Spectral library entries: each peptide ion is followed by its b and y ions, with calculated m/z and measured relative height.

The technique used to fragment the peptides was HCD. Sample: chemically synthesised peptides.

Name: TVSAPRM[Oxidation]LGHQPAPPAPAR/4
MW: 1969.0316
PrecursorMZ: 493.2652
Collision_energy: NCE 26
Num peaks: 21
172.108 2 y3++
175.119 3 y1
201.123 29 b2
246.156 1 y2
304.679 28 y6++
343.209 12 y3
388.724 5 y8++
414.246 4 y4
454.903 8 b13+++
487.254 6 b14+++
511.299 21 y5
533.777 2 b10++
537.956 3 y15+++
549.794 5 y11++
590.646 100 y17+++
597.806 11 b11++
608.352 47 y6
623.669 8 y18+++
679.389 3 y7
681.851 30 b13++
776.441 27 y8

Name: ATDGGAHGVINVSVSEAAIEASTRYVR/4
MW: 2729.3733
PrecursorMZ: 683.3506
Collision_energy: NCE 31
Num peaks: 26
173.092 6 b2
175.119 11 y1
288.119 3 b3
426.738 2 y7++
440.220 1 b10++
497.241 6 b11++
546.775 5 b12++
547.801 5 y9++
583.320 12 y10++
590.291 4 b13++
618.838 18 y11++
683.360 100 y12++
726.876 63 y13++
753.401 4 y21+++
766.348 10 b9
776.410 29 y14++
815.094 2 y24+++
819.926 49 y15++
853.437 14 y25+++
869.460 9 y16++
879.432 9 b10
926.482 6 y17++
975.482 2 b21++
983.024 4 y18++
993.475 14 b11
1092.543 4 b12

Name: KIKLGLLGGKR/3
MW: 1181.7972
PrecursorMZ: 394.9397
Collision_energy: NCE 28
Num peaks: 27
175.119 11 y1
180.621 2 y3++
209.132 11 y4++
242.186 8 b2
265.674 21 y5++
303.214 2 y2
322.216 2 y6++
327.239 4 b6++
350.727 4 y7++
360.235 9 y3
370.281 14 b3
383.781 3 b7++
407.269 8 y8++
412.292 7 b8++
417.257 100 y4
471.316 48 y9++
483.365 2 b4
504.850 1 b10++
527.858 31 y10++
530.341 31 y5
540.387 3 b5
643.425 2 y6
653.471 13 b6
700.446 12 y7
766.555 1 b7
813.531 13 y8
880.598 1 b9

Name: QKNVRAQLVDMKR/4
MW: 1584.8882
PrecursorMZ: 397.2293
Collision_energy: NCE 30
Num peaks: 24
175.119 33 y1
217.631 100 y3++
275.144 6 y4++
303.214 50 y2
324.679 3 y5++
349.209 13 b6++
372.882 1 y9+++
381.221 3 y6++
405.905 2 y10+++
413.238 3 b7++
434.254 24 y3
443.919 4 y11+++
445.250 1 y7++
469.780 2 b8++
470.272 1 b4
480.768 1 y8++
486.617 3 y12+++
549.281 59 y4
558.819 3 y9++
608.353 2 y10++
648.350 9 y5
665.375 6 y11++
761.434 1 y6
825.469 1 b7